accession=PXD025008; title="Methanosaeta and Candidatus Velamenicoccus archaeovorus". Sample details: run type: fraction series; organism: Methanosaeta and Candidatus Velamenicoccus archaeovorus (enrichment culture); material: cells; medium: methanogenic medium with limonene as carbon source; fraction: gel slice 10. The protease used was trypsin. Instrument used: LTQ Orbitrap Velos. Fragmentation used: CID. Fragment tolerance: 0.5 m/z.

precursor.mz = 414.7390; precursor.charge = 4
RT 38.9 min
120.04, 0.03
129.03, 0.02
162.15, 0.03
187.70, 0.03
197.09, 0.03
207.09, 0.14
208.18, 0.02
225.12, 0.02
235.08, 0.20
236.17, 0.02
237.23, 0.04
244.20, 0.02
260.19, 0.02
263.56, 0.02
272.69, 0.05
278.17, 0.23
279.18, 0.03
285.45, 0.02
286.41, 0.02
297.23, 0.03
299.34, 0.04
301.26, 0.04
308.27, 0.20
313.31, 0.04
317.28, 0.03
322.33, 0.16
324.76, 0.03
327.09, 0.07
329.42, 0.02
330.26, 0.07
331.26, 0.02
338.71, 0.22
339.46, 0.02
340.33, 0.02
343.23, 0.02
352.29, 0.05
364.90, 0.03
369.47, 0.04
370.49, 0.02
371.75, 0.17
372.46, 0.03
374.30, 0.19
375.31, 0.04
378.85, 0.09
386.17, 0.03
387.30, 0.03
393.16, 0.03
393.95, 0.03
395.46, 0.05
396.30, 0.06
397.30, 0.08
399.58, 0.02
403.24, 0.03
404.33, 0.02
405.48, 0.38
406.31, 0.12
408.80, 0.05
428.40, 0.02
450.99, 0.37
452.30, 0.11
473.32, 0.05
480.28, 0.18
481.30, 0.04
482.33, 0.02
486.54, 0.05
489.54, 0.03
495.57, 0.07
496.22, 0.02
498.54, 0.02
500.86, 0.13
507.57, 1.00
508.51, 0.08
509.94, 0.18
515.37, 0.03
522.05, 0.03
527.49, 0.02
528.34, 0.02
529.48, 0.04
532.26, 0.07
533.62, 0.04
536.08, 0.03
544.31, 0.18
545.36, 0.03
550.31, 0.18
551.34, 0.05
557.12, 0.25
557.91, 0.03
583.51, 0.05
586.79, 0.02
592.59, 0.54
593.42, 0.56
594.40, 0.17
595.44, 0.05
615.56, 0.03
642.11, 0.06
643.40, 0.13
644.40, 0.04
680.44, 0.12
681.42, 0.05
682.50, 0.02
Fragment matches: 507.57 y10++; 592.59 b12++; 450.99 y9++; 557.12 y11++ or b11++; 338.71 y10+++; 374.30 y4; 544.31 y6 or b6; 371.75 b11+++ or y11+++; 322.33 b7++; 643.40 b7; 378.85 b8++; 397.30 b5-H2O; 473.32 y5; 375.31 y4 isotope; 644.40 b7 isotope; 317.28 y3
Match: GDKGGEVIDKIAVGGIK (prob. 0.99)
PTMs: none; Formula: C72H126N20O24; Calculated mass: 1654.9254 Da; Precursor error: +0.9 ppm; Share of listed intensity explained: 40%; Bond coverage: 5 of 16; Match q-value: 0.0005; Measured neutral mass: 1654.927 Da